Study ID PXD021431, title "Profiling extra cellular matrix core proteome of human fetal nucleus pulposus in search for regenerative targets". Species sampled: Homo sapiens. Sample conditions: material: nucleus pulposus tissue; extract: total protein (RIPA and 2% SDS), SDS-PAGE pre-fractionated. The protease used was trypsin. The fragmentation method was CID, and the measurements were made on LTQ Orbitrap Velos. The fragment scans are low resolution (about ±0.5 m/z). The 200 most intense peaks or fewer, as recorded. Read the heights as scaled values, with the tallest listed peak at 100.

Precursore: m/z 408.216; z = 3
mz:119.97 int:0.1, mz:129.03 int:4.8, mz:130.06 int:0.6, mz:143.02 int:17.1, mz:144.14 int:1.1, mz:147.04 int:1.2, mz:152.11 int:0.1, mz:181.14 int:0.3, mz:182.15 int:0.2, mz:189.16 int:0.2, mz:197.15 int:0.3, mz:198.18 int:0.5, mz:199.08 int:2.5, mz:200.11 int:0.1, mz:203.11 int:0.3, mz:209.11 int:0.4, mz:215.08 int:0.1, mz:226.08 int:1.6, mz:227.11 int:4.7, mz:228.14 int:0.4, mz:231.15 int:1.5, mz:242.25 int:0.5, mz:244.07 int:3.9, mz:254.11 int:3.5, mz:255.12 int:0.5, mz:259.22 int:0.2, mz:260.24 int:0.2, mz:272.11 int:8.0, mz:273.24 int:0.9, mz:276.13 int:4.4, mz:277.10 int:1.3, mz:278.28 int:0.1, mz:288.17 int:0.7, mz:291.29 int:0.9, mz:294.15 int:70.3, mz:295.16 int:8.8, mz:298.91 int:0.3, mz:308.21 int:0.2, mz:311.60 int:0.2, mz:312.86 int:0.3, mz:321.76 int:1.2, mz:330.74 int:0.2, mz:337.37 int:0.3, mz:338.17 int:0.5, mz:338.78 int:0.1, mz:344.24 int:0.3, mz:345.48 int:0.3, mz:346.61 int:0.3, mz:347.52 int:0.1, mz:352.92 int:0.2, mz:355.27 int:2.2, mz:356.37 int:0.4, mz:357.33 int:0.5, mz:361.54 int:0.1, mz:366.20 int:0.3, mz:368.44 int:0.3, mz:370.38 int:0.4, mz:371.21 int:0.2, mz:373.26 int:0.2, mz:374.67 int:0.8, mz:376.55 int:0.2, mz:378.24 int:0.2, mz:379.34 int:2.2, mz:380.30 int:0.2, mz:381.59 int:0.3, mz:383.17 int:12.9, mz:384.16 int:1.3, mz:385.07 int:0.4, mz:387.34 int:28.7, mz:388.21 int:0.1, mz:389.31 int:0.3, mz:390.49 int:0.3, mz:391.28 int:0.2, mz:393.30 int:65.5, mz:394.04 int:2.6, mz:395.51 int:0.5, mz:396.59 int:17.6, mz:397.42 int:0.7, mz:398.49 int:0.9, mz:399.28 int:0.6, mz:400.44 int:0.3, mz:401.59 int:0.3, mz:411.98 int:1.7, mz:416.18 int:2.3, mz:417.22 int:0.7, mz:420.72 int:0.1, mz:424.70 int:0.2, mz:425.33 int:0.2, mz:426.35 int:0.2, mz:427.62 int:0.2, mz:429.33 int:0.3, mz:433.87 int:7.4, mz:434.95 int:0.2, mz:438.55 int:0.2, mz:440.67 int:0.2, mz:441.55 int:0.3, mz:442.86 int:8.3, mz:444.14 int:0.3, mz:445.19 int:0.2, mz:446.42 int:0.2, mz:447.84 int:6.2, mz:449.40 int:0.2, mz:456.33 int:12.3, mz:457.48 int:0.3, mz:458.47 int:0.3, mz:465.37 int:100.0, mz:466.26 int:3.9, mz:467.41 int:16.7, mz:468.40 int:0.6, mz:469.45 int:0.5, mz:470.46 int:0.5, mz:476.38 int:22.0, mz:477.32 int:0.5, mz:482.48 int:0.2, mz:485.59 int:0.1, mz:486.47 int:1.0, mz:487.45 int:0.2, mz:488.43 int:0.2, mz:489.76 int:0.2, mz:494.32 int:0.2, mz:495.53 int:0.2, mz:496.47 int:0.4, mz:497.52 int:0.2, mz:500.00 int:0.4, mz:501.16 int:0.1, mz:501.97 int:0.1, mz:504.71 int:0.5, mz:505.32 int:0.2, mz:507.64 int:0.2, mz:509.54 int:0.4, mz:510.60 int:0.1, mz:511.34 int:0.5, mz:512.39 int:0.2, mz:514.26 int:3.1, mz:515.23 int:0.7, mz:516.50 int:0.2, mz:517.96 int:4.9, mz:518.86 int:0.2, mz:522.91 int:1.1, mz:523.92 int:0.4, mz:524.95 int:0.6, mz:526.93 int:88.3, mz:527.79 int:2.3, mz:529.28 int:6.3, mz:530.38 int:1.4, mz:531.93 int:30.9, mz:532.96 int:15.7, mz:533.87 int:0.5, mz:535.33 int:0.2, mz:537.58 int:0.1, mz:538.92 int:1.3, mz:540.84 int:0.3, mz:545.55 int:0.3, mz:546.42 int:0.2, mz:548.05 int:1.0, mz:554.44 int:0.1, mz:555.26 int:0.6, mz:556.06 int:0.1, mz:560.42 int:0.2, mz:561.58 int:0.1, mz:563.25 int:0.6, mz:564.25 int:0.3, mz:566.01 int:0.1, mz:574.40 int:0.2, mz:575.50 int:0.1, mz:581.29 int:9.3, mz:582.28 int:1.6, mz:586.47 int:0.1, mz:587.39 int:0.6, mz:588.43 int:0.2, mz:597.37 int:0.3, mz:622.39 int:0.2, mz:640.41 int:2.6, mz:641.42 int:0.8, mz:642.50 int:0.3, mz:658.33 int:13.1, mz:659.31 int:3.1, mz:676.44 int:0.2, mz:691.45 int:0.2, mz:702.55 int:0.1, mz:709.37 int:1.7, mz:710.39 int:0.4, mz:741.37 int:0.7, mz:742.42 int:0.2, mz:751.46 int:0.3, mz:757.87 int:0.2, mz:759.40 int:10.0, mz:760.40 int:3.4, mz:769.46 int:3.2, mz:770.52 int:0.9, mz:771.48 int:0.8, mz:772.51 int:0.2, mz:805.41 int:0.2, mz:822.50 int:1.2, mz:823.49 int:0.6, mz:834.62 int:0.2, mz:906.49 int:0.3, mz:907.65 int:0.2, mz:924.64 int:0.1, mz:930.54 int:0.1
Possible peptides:
1. (cam)-ITEIKDGDFK: strong
Molecular formula: C54H87N13O19; Share of listed intensity explained: 55%; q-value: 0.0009; Neutral mass: 1221.626 Da; Stretches of unproven order: E3-I4, G7-D8, F9-K10
Assignments: y2 (294.15), y5 (581.29), y6++ (355.27), y8++ (476.38), y9++ (526.93), b2 (272.11), b4 (514.26), b6++ (379.34), b8++ (465.37), y1-H2O (129.03), y2-H2O (276.13), y8-H2O++ (467.41), b2-H2O (254.11), b3-H2O (383.17), b8-H2O++ (456.33), a1 (143.02), a2 (244.07), b3-H2O M+1 (384.16), b4 M+1 (515.23), y5 M+1 (582.28)